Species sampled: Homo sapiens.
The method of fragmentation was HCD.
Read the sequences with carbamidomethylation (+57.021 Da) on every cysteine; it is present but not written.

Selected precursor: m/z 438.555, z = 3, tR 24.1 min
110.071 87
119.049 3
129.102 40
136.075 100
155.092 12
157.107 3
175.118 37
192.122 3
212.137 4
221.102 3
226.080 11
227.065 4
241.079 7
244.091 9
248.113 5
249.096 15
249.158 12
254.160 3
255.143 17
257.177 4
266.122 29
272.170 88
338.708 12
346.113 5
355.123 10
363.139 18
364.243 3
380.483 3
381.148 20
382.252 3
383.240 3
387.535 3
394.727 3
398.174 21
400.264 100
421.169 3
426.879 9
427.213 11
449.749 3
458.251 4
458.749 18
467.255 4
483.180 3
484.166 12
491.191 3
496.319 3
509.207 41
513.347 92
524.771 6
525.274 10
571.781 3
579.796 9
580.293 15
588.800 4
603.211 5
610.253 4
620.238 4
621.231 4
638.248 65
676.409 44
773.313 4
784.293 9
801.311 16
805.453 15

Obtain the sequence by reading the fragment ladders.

Neutral precursor mass: 1312.643 Da, from m/z 438.555 at charge 3+.

The y ions, taken from the C-terminus, build up from water plus a proton (19.018):
y1 175.118: +156.100 = R
y2 272.170: +97.052 = P
y3 400.264: +128.094 = K
y4 513.347: +113.083 = L/I
y5 676.409: +163.062 = Y
y6 805.453: +129.044 = E
From the last y ion to the intact peptide (MH+): 508.20 = residues not identified by this step

b ions, from the N-terminus, starting at a proton (1.007):
b2 266.122: +265.115 = a gap consistent with H + Q
b3 381.148: +115.026 = D
b4 509.207: +128.059 = Q
b5 638.248: +129.041 = E
b6 801.311: +163.063 = Y

Together the steps give (265.115 Da)DQEYLKPR, with each open stretch written as its mass. L = Leu or Ile.

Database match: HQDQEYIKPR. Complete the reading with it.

The gap of 265.115 is HQ, calculated 265.117.
The peptide's calculated mass is 1312.652 Da.

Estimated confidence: near certain, 99%
Fragment annotation:
imm. H 110.071
imm. Y 136.075
y1-H2O 157.107
y1 175.118
y3-NH3^2 192.122
int(QD) 244.091
b2-H2O 248.113
b2-NH3 249.096
y2-H2O 254.160
y2-NH3 255.143
y4^2 257.177
b2 266.122
y2 272.170
y5^2 338.708
b3-H2O 363.139
b3 381.148
y3-H2O 382.252
y3-NH3 383.240
y3 400.264
int(QEY) 421.169
y7-H2O^2 458.251
y7-NH3^2 458.749
y7^2 467.255
b4-H2O 491.191
y4-NH3 496.319
b4 509.207
y4 513.347
y8^2 524.771
y9-H2O^2 579.796
y9-NH3^2 580.293
y9^2 588.800
a5 610.253
b5-H2O 620.238
b5 638.248
y5 676.409
a6 773.313
b6 801.311
y6 805.453